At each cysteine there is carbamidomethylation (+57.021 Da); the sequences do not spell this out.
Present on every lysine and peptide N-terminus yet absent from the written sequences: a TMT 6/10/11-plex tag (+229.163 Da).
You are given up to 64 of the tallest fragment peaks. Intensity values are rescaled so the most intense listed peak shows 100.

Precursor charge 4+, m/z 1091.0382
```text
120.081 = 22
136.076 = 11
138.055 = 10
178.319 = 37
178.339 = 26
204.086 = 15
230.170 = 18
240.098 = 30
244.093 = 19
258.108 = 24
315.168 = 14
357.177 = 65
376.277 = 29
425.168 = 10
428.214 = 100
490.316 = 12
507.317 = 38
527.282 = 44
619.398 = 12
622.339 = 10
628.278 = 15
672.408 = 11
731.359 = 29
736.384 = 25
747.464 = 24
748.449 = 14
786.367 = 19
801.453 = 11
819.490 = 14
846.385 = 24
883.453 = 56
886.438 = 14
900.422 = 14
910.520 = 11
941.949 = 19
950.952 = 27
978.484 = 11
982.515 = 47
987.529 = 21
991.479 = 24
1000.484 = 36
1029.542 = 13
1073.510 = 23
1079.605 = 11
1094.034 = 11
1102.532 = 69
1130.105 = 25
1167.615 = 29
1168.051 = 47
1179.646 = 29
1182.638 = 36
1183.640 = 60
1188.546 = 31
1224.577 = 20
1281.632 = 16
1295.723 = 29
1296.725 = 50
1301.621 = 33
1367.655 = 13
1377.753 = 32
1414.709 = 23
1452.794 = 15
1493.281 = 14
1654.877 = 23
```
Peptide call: DLLTFPDNVEHCETVFGMLLGDTIILDNLDAANHYR
Confidence: fairly confident
Modifications: only the fixed ones | Molecular formula: C190[13C]4H299N48[15N]O61S2 | Precursor error: -2.5 ppm | Backbone bonds with an ion: 14 of 35 | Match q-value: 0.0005 | Source protein: Structural maintenance of chromosomes flexible hinge domain-containing protein 1 (SMCHD1, A6NHR9) | Protein positions: 1812-1847 | Taxon: Homo sapiens | Order not fixed by the main ion series: D1-T4, P6-E13, F16-G17, L20-I24, N28-L29, A31-R36
Matched peaks:
* 120.08 = immonium F
* 136.08 = immonium Y
* 230.17 = whole tag
* 258.11 = internal DAA
* 672.41 = b4
* 731.36 = y6
* 819.49 = b5
* 846.39 = y7
* 900.42 = b13++
* 941.95 = b14-H2O++
* 950.95 = b14++
* 991.48 = b15-H2O++
* 1000.48 = b15++
* 1073.51 = y9
* 1102.53 = b17++
* 1168.05 = b18++
* 1188.55 = y10
* 1224.58 = b19++
* 1301.62 = y11
* 1414.71 = y12

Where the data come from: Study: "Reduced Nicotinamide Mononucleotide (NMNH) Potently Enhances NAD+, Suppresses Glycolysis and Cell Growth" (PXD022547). The sample material stems from Homo sapiens. The digest was prepared with trypsin. Fragmentation was carried out by HCD, with Orbitrap Fusion Lumos as the instrument.